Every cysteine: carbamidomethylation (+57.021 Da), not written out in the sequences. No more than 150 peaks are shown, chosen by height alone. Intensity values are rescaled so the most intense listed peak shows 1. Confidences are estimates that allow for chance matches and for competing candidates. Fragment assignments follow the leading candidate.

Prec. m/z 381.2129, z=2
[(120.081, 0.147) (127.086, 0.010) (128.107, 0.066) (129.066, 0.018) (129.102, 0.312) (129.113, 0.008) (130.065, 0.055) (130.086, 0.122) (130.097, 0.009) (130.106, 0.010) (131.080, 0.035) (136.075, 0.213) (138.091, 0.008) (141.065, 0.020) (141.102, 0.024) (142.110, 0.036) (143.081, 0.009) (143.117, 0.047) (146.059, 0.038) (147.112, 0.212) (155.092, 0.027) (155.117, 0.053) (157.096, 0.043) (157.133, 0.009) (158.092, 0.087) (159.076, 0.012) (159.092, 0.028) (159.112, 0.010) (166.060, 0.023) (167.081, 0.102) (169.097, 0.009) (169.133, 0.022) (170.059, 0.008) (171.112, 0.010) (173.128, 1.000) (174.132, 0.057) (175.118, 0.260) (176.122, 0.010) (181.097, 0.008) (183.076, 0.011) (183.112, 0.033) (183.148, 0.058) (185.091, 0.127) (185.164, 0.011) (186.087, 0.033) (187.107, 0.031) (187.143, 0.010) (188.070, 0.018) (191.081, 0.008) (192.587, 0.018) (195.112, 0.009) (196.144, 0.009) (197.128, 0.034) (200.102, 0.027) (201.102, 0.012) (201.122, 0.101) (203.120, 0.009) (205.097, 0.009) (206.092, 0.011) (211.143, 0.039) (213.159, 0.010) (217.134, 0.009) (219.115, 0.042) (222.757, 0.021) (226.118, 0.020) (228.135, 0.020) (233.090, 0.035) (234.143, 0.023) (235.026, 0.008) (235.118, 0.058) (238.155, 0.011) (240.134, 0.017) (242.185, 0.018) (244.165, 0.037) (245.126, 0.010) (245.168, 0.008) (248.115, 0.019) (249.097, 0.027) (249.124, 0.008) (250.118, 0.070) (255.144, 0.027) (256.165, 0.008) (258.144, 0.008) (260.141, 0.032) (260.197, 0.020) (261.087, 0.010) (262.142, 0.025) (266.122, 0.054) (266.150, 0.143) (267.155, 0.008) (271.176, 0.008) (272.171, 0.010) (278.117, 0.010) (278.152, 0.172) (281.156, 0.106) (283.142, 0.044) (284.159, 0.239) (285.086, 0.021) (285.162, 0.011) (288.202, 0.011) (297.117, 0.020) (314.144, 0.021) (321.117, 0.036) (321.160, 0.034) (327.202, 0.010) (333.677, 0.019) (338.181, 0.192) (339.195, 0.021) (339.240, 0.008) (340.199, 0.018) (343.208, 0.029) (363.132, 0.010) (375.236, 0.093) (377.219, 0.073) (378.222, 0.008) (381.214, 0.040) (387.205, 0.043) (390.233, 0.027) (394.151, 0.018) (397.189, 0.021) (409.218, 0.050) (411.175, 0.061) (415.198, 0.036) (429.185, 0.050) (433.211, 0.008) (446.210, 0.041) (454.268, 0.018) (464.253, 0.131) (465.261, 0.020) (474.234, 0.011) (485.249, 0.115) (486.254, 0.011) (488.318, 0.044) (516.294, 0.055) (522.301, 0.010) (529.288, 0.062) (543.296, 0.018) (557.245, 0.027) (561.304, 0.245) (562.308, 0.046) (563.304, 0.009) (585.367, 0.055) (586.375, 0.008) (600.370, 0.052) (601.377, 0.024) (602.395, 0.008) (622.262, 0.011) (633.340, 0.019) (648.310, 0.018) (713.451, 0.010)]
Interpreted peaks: 129.102: y1-H2O, 130.086: y1-NH3, 147.112: y1, 173.128: a2, 174.132: a2 M+1, 183.112: b2-H2O, 201.122: b2, 260.141: y2-H2O, 266.150: int. PSV-H2O, 267.155: int. PSV-H2O M+1, 278.152: y2, 281.156: y5 2+, 284.159: int. PSV, 285.162: int. PSV M+1, 377.219: y3, 378.222: y3 M+1, 381.214: prec 2+, 415.198: int. PSVM, 464.253: y4, 543.296: y5-H2O, 561.304: y5, 562.308: y5 M+1
Candidates, best first:
- SLPSVMK - 0.95
Modifications: none
Chemical formula: C33H60N8O10S
Theoretical neutral mass: 760.4153 Da
Mass error: -5.3 ppm
Bond coverage: 5 of 6
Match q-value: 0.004
Species: Mus musculus
Measured neutral mass: 760.411 Da
Stretches of unproven order: S1-L2

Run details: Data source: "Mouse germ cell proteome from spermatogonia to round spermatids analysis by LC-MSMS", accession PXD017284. The material is from Mus musculus. The sample: material: male germ cells; fraction: fraction 4. Digestion enzyme: trypsin. MS/MS on Q Exactive HF, fragmentation by HCD.